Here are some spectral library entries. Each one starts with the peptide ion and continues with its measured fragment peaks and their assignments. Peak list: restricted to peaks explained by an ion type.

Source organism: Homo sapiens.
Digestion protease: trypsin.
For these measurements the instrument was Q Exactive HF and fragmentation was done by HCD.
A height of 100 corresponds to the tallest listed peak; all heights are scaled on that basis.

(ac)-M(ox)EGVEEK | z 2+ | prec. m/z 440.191
72.081;75.9 (immonium V)
84.045;39.0 (immonium E-H2O)
84.081;79.7 (immonium K-NH3)
102.056;38.0 (immonium E)
129.103;97.3 (y1-H2O)
130.086;47.0 (y1-NH3)
147.113;72.7 (y1)
162.059;17.6 (a1)
190.054;100.0 (b1)
258.145;36.4 (y2-H2O)
276.155;32.7 (y2)
387.189;32.9 (y3-H2O)
405.201;14.5 (y3)
411.189;12.9 (b4-CH4SO)
561.290;15.2 (y5)
690.332;21.0 (y6)
Match probability: 0.99

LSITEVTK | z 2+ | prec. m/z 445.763
84.081;1.9 (immonium K-NH3)
86.097;100.0 (immonium L/I)
129.102;3.0 (y1-H2O)
130.086;1.1 (y1-NH3)
147.113;5.0 (y1)
173.128;32.3 (a2)
201.123;12.7 (b2)
230.150;2.0 (y2-H2O)
231.098;1.8 (internal TE)
248.161;7.2 (y2)
330.166;2.5 (internal TEV)
344.182;1.9 (internal ITE)
347.228;4.7 (y3)
431.213;2.3 (internal SITE)
476.272;3.0 (y4)
577.318;8.6 (y5)
690.401;7.6 (y6)
777.436;7.4 (y7)
Match probability: 0.99